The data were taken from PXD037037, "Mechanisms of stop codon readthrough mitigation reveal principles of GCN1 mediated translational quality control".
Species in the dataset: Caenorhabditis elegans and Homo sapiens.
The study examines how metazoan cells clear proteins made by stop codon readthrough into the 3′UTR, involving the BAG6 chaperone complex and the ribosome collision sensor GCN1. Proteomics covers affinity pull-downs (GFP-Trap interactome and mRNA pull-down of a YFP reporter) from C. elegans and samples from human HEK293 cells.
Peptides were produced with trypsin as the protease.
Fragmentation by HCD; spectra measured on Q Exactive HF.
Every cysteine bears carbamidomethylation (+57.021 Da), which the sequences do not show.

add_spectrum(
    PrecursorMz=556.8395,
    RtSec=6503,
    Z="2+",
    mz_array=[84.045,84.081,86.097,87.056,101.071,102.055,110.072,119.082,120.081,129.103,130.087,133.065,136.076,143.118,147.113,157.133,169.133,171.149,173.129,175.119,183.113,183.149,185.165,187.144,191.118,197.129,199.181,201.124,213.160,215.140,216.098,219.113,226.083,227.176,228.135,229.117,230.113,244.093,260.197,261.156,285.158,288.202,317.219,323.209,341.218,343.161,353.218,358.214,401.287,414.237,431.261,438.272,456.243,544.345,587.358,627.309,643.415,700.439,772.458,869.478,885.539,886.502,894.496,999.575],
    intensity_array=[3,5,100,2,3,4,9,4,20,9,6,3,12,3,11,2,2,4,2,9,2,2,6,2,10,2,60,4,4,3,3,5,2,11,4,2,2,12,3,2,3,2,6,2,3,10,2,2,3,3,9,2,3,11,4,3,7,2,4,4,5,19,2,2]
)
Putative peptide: LINEVLNGIK
Est. probability: 0.99
Modified residues: none; Molecular formula: C50H89N13O15; Monoisotopic mass: 1111.6601 Da; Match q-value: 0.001; Species: Caenorhabditis elegans; Observed mass: 1111.664 Da
Assignments: imm. E-H2O (84.045), imm. K-NH3 (84.081), imm. L/I (86.097), imm. N (87.056), imm. E (102.055), y1-H2O (129.103), y1-NH3 (130.087), y1 (147.113), int(VL-CO) (185.165), a2 (199.181), int(EV-CO) (201.124), int(VL) (213.160), int(NE-CO) (216.098), int(NE-H2O) (226.083), b2 (227.176), int(IN) (228.135), int(EV) (229.117), int(NE) (244.093), y2 (260.197), int(LNG) (285.158), y3 (317.219), b3-H2O (323.209), b3 (341.218), int(NEV) (343.161), y4-NH3 (414.237), y4 (431.261), int(INEV) (456.243), y5 (544.345), y6 (643.415), y7 (772.458), y8-NH3 (869.478), y8 (886.502), y9 (999.575)